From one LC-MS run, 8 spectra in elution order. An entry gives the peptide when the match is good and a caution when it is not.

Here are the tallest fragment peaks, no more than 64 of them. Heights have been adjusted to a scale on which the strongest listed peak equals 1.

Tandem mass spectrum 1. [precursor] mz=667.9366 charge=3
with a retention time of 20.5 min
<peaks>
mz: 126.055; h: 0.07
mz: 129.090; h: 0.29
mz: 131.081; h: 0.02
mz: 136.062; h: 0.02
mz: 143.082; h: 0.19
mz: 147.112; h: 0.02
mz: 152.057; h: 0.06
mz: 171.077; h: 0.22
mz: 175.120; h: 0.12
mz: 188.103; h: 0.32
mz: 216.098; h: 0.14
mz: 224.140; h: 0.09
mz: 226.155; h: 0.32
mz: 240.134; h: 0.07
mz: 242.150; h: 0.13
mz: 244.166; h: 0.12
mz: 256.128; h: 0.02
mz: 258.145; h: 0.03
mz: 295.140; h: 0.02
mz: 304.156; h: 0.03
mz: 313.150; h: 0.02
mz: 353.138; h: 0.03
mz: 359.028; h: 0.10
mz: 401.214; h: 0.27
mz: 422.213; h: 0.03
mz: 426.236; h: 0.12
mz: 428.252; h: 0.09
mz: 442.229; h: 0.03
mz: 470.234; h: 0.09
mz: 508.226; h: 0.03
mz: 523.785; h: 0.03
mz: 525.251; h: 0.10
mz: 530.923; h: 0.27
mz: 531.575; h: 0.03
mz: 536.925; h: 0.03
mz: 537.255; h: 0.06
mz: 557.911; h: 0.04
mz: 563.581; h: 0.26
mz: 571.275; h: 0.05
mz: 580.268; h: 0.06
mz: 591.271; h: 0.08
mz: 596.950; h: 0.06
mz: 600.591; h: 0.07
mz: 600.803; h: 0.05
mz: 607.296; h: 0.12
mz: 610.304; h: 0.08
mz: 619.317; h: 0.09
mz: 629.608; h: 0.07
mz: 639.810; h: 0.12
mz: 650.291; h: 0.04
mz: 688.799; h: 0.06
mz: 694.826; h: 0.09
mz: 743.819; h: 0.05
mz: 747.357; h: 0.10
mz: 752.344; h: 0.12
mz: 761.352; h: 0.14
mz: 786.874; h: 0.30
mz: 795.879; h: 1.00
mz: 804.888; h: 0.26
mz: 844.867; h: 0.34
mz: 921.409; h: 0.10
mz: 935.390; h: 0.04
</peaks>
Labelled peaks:
175.120 y1
188.103 a2
216.098 b2
295.140 b3-H2O
304.156 y2
313.150 b3
353.138 y5(2+)
401.214 y3
470.234 y4-H3PO4
508.226 y8-H3PO4(2+)
607.296 y5-H3PO4
688.799 y11-H3PO4(2+)
752.344 b7
844.867 y14-H3PO4(2+)
935.390 y15-H2O(2+)
Likeliest peptide: NTPSQHSHS[+79.9663]IQHS[+79.9663]PER
Estimated confidence: 0.80
Not ruled out: NTPSQHS[+79.9663]HSIQHS[+79.9663]PER (0.20)

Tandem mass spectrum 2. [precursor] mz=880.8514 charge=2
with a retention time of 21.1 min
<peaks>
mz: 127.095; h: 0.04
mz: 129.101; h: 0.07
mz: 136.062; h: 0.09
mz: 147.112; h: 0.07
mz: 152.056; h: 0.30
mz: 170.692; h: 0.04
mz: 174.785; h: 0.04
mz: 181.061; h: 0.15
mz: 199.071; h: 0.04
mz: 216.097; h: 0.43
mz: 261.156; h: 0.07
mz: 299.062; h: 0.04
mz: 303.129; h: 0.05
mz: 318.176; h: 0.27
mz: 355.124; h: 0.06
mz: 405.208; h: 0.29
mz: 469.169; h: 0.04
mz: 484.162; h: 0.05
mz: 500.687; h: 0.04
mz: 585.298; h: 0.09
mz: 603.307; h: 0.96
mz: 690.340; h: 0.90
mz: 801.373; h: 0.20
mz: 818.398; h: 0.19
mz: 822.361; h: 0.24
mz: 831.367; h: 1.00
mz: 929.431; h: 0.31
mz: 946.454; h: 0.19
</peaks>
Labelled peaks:
129.101 y1-H2O
147.112 y1
199.071 b2-NH3
216.097 b2
261.156 y3
303.129 b3
318.176 y4
405.208 y5
585.298 y7-H2O
603.307 y7
690.340 y8
801.373 y9-NH3
818.398 y9
929.431 y10-NH3
946.454 y10
Likeliest peptide: SQSS[+79.9663]DTEQQSPTSGGGK
Estimated confidence: 0.75
Not ruled out: SQSSDT[+79.9663]EQQSPTSGGGK (0.20)

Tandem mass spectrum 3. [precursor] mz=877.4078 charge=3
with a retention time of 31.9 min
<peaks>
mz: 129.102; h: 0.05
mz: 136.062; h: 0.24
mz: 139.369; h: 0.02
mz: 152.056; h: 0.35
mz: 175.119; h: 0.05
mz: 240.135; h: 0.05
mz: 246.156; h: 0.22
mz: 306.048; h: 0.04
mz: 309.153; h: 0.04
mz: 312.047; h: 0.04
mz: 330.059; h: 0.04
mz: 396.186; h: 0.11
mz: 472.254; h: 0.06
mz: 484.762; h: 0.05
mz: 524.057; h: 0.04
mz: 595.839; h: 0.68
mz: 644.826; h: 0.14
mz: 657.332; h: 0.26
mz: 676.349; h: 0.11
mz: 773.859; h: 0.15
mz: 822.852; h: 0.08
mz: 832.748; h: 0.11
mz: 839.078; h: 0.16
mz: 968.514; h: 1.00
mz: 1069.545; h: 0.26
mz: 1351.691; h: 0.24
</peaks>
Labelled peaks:
175.119 y1
240.135 b2
246.156 y2
309.153 b3-H2O
396.186 b4-H3PO4
472.254 y4
484.762 y9(2+)
657.332 y6
676.349 y13(2+)
822.852 b15-H2O(2+)
968.514 y9
1069.545 y10
1351.691 y13
Likeliest peptide: [-17.0265]-QKSS[+79.9663]PVNNHHSPGQTPTLGQPEAR
Estimated confidence: 0.35
Not ruled out: [-17.0265]-QKS[+79.9663]SPVNNHHSPGQTPTLGQPEAR (0.30); [-17.0265]-QKSSPVNNHHS[+79.9663]PGQTPTLGQPEAR (0.25)

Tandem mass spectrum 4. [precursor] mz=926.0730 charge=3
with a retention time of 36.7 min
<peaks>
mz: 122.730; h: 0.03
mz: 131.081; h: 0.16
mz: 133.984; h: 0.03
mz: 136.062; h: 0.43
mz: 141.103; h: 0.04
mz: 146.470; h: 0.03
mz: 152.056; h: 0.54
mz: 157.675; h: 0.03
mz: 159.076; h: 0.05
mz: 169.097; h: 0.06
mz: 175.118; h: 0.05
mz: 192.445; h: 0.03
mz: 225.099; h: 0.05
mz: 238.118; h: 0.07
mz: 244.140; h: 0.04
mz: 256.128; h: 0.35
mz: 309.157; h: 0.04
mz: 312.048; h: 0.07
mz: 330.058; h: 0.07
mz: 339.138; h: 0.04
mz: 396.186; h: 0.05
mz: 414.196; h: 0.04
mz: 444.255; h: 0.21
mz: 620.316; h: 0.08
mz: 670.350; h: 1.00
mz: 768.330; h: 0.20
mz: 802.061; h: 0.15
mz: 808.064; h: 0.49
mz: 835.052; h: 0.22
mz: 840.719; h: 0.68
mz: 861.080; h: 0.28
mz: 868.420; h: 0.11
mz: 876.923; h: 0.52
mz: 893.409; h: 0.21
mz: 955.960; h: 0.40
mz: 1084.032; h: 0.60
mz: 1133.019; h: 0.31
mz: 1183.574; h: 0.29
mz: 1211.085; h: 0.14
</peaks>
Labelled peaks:
131.081 a2
159.076 b2
175.118 y1
238.118 b3-H2O
244.140 y2-H3PO4
256.128 b3
309.157 b4-H2O
396.186 b5-H2O
414.196 b5
444.255 y4-H3PO4
670.350 y6-H3PO4
768.330 y6
893.409 prec-H3PO4(3+)
955.960 b21-H3PO4(2+)
1133.019 y22-H3PO4(2+)
Likeliest peptide: SAPASPNHAGVLSAHSSGAQT[+79.9663]PESLS[+79.9663]R
Estimated confidence: 0.45
Not ruled out: SAPASPNHAGVLSAHSSGAQT[+79.9663]PES[+79.9663]LSR (0.15); SAPASPNHAGVLSAHS[+79.9663]SGAQTPESLS[+79.9663]R (0.10); SAPASPNHAGVLSAHSS[+79.9663]GAQTPESLS[+79.9663]R (0.05)

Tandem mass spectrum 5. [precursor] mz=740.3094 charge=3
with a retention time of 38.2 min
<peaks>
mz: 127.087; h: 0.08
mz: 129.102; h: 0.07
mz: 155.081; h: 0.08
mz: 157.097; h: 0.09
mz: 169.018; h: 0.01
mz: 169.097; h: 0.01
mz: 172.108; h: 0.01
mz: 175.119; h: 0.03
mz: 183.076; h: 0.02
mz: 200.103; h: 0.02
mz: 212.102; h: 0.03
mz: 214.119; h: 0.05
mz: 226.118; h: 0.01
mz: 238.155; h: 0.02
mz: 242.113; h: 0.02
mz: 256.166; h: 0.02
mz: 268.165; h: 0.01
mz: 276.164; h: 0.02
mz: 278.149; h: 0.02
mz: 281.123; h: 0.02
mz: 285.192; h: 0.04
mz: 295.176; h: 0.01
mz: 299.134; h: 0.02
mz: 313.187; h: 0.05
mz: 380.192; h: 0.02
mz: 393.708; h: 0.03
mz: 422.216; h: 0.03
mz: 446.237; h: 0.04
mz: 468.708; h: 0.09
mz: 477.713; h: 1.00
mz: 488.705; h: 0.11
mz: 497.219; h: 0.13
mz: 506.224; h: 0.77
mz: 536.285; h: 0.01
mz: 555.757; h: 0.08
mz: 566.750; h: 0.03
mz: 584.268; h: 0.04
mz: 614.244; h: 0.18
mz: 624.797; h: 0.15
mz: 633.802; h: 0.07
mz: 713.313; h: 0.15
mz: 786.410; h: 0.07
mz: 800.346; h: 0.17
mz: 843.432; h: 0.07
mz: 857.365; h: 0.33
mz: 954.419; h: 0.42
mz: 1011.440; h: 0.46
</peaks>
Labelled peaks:
155.081 b2-H3PO4
175.119 y1
212.102 internal-GPG
242.113 internal-PGS
276.164 y2
299.134 internal-GPGS
468.708 y9-H2O(2+)
477.713 y9(2+)
584.268 b11-H3PO4(2+)
800.346 y7
954.419 y9
Likeliest peptide: T[+79.9663]AVSM[+15.9949]SAHPTWGPGSGRS[+79.9663]TR
Estimated confidence: 0.15
Not ruled out: T[+79.9663]AVSM[+15.9949]SAHPTWGPGS[+79.9663]GRSTR (0.15); TAVSM[+15.9949]S[+79.9663]AHPTWGPGSGRS[+79.9663]TR (0.05); TAVSM[+15.9949]S[+79.9663]AHPTWGPGS[+79.9663]GRSTR (0.05)

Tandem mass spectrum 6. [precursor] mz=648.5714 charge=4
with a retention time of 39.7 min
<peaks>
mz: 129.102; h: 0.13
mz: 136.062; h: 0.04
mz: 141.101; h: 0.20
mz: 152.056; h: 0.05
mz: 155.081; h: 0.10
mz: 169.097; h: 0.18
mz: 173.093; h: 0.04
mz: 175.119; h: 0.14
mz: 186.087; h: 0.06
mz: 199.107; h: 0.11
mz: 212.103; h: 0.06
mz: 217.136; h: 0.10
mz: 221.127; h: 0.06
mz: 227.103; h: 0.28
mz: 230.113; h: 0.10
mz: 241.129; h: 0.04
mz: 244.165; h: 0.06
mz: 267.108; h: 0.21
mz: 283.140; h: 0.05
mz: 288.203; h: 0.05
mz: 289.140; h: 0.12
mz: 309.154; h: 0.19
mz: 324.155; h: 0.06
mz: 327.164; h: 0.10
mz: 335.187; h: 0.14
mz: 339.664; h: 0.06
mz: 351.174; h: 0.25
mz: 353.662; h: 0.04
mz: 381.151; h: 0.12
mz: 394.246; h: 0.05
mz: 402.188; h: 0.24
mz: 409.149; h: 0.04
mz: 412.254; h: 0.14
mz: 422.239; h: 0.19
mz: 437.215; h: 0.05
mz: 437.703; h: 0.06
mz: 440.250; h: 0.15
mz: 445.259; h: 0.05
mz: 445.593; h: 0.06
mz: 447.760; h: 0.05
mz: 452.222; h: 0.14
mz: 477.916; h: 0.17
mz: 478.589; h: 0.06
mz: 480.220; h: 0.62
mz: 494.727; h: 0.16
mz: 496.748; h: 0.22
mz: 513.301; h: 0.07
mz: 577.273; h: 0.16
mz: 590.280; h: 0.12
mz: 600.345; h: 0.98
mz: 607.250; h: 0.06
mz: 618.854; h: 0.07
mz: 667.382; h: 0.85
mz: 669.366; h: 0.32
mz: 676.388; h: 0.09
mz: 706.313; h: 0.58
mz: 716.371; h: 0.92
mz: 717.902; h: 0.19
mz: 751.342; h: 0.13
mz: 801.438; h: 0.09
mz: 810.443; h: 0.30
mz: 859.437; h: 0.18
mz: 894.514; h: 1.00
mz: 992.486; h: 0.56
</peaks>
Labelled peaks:
141.101 internal-PA-CO
155.081 internal-PG
169.097 internal-PA
173.093 internal-AT
175.119 y1
186.087 internal-AGG
199.107 internal-TP
212.103 internal-GAT-H2O
227.103 internal-EP
230.113 internal-GAT
267.108 internal-HE
283.140 internal-PAGG
288.203 y2
289.140 b5(2+)
324.155 internal-PEP
327.164 internal-GATP
335.187 y6-H3PO4(2+)
351.174 b3
353.662 b6(2+)
381.151 internal-NHE
402.188 b7(2+)
437.703 b8(2+)
440.250 internal-PGATL
447.760 y8-H3PO4(2+)
452.222 a4
477.916 y13(3+)
480.220 b4
494.727 b10(2+)
496.748 y8(2+)
577.273 b5
600.345 y5
618.854 y12-H3PO4(2+)
667.382 y13-H3PO4(2+)
669.366 y6-H3PO4
706.313 b6
716.371 y13(2+)
717.902 y14-H3PO4(2+)
810.443 y17-H3PO4(2+)
859.437 y17(2+)
894.514 y8-H3PO4
992.486 y8
Likeliest peptide: VNHEPEPAGGATPGATLPKS[+79.9663]PSQLR
Estimated confidence: 0.99
Order not shown by the fragments: V1-H3, A11-T12, P13-L17, P18-S20, P21-Q23

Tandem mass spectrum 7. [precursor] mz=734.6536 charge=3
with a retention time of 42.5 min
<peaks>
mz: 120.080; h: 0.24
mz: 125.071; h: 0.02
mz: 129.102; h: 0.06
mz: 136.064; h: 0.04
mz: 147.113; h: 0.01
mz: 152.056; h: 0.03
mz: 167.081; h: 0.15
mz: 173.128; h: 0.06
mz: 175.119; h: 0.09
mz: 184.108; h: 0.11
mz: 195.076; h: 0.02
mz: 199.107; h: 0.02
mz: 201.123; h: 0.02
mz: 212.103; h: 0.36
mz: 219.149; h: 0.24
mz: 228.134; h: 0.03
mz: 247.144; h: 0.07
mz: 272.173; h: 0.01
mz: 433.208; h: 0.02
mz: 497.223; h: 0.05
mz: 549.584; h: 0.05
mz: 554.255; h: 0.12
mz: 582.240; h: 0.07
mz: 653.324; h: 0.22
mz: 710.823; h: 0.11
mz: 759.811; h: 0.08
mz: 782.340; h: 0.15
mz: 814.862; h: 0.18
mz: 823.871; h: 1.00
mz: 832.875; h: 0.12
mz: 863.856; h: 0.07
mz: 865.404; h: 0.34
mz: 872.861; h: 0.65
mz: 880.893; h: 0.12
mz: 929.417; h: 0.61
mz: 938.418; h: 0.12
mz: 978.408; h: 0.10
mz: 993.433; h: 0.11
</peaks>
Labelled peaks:
120.080 immonium F
175.119 y1
184.108 internal-PN-CO
212.103 internal-PN
219.149 a2
247.144 b2
433.208 y7(2+)
554.255 y4
653.324 y5
710.823 y12-H3PO4(2+)
759.811 y12(2+)
823.871 y14-H3PO4(2+)
863.856 y14-H2O(2+)
865.404 y7
872.861 y14(2+)
880.893 y15-H3PO4(2+)
929.417 y16-H3PO4(2+)
978.408 y16(2+)
Likeliest peptide: VFPNPESERNS[+79.9663]PDVSYER
Estimated confidence: 0.75
Not ruled out: VFPNPES[+79.9663]ERNSPDVSYER (0.15)

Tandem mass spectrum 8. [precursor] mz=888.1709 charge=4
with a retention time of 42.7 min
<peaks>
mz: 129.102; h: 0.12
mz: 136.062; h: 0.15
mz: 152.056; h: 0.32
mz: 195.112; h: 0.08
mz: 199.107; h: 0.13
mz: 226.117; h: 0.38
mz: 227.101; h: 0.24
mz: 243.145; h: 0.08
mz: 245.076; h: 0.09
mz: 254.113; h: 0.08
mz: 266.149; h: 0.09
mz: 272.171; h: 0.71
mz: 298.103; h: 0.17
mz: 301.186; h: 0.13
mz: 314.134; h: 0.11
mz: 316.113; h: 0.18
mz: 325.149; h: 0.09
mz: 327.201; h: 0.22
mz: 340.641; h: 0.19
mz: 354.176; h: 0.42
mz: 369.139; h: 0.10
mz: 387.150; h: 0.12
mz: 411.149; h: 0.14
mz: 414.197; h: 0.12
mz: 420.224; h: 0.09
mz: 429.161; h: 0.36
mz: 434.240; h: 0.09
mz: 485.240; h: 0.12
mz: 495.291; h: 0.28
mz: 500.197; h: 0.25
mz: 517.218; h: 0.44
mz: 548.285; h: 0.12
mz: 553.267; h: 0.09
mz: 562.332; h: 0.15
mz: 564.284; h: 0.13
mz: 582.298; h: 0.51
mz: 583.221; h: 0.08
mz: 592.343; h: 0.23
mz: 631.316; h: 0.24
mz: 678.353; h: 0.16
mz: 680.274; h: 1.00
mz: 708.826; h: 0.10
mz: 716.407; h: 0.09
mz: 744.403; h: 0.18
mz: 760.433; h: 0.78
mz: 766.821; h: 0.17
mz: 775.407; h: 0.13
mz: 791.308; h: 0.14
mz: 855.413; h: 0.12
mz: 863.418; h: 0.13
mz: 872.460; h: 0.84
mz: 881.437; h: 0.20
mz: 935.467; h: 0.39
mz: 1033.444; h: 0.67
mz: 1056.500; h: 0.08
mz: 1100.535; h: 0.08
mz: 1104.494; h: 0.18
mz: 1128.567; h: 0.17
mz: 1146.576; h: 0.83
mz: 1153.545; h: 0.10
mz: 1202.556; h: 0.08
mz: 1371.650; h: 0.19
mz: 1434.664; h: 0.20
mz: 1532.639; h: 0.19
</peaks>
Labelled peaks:
195.112 internal-PP
199.107 internal-PT
226.117 internal-PQ
227.101 internal-PE
245.076 b2
266.149 internal-PAP
272.171 y2
298.103 b3-H2O
314.134 internal-PES
316.113 b3
327.201 internal-PTK
340.641 y6(2+)
354.176 internal-PQQ
369.139 b4-H2O
387.150 b4
420.224 internal-PPPQ
429.161 internal-PESD
434.240 internal-PAPPA
485.240 y5-H3PO4
495.291 internal-PTKPA
500.197 internal-PESDA
582.298 y6-H3PO4
583.221 y5
592.343 internal-PTKPAP
631.316 internal-PPPPQN
678.353 internal-PPQNLQ
680.274 y6
766.821 y14(2+)
791.308 y7-NH3
863.418 b9-H2O
881.437 b9
935.467 y9-H3PO4
1033.444 y9
1056.500 y20-H3PO4(2+)
1128.567 b12-H2O
1146.576 b12
1202.556 y22(2+)
1434.664 y14-H3PO4
1532.639 y14
Likeliest peptide: EDAAPTKPAPPAPPPPQNLQPESDAPQQPGSS[+79.9663]PR
Estimated confidence: 0.75
Not ruled out: EDAAPTKPAPPAPPPPQNLQPESDAPQQPGS[+79.9663]SPR (0.15)

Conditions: Species of origin: Homo sapiens. Digested with trypsin. Instrument: Q Exactive Plus.